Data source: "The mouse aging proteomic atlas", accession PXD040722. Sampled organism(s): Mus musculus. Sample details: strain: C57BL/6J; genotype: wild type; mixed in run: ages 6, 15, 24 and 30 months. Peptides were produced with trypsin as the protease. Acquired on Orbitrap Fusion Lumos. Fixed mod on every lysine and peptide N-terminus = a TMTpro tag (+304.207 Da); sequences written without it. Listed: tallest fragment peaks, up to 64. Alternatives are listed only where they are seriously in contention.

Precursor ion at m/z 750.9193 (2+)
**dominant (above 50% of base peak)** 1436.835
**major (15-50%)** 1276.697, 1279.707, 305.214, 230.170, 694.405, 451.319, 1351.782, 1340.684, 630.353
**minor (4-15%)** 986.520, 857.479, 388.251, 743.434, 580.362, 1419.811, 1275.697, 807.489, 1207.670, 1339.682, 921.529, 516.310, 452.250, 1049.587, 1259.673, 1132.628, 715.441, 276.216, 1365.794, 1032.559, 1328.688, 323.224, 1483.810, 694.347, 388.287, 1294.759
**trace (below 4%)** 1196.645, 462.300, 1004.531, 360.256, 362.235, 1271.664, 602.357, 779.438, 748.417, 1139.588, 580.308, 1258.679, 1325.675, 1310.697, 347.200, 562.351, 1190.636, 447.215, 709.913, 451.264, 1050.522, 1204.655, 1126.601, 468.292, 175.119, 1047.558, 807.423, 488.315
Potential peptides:
* M(+15.99)QNLNEK | secure, 99%
Mods: oxidation on M1 | Formula: C51[13C]14H111N13[15N]4O20S | Error: -1.5 ppm | Intensity explained: 33% | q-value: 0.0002 | Protein: Inhibitor of nuclear factor kappa-B kinase-interacting protein (Ikbip, Q9DBZ1) | Position in protein: 142-148 | Taxon: Mus musculus | Measured neutral mass: 1499.824 Da | Order taken from the database: none
Peak identities: cleaved tag (305.214), y1 (451.319), b1 (452.250), b2-CH4SO (516.310), y2-H2O (562.351), b2 (580.308), y2 (580.362), b3-CH4SO (630.353), b3 (694.347), y3 (694.405), b4-CH4SO (743.434), y4 (807.489), b5-CH4SO (857.479), y5 (921.529), b6-CH4SO (986.520), y6-NH3 (1032.559), y6 (1049.587), b6 (1050.522)